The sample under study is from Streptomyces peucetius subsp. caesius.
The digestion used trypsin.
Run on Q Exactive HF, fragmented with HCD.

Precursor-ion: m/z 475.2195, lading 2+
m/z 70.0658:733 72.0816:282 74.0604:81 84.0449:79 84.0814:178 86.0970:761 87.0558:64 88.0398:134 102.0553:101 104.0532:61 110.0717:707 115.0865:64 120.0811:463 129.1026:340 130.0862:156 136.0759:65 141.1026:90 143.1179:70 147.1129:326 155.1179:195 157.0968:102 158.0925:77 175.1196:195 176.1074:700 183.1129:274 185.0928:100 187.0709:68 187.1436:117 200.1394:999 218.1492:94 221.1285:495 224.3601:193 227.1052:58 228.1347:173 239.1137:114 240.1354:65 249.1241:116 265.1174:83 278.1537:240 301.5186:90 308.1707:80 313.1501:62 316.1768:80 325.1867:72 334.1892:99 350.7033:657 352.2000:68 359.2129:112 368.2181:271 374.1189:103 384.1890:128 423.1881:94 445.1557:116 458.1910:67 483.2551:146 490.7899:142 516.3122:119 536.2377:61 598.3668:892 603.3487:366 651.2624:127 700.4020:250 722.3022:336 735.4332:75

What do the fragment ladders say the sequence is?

From precursor m/z 475.2195 and charge 2+, the neutral mass comes to 948.424 Da.

Take water plus a proton (19.018) as the start and read the y series from the C-terminus:
y1 147.1129: +128.0951 = K
y2 278.1537: +131.0408 = M
y4 536.2377: +258.0840 = perhaps E + E
y5 651.2624: +115.0247 = D
y6 722.3022: +71.0398 = A
From the last y ion to the intact peptide (MH+): 227.13 = a gap that could be A + R, or L/I + N, or Q + V

These steps get as far as <gap 227.13>AD<gap 258.0840>MK, leaving the gaps open.

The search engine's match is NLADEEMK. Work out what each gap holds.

227.13 = NL (calculated 227.127)
258.0840 = EE (calculated 258.085)
Its calculated mass is 948.422 Da, and the precursor gives 948.424.

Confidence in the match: near certain
Fragment assignments:
84.04,E-18 immonium
84.08,K-17 immonium
86.10,L/I immonium
87.06,a1
88.04,D immonium
102.06,E immonium
104.05,M immonium
129.10,y1-18
130.09,y1-17
147.11,y1
200.14,a2
228.13,b2
278.15,y2
374.12,int. DEE
445.16,int. ADEE
536.24,y4
651.26,y5
722.30,y6